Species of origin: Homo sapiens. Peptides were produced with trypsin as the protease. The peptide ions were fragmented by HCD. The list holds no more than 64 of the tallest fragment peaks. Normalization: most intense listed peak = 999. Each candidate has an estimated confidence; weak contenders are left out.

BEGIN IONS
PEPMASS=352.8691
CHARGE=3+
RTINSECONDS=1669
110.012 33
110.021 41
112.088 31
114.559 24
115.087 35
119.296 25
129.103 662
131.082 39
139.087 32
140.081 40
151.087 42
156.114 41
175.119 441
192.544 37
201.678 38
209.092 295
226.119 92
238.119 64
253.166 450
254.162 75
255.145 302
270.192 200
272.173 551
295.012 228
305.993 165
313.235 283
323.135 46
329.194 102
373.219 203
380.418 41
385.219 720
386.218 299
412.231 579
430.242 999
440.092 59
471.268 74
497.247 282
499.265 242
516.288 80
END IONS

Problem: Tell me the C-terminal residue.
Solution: R, arginine.

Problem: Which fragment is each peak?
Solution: y1+ +R 175.119, y2+ +P 272.173, y3+ +T 373.219, y4+ +G 430.242, b2+ +LR 270.192, b3+ +D 385.219, b4+ +N 499.265, y2-H2O+ 254.162, y2-NH3+ 255.145, y4-H2O+ 412.231, b2-NH3+ 253.166, a4+ 471.268, imm. R-NH3 112.088

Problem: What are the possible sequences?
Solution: LRDNKGTPR (99%)

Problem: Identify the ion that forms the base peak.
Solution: m/z 430.242 is identified as y4+, representing the last 4 residues (GTPR), charge 1+.

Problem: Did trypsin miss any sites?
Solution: Missed after R2 and K5; count 2.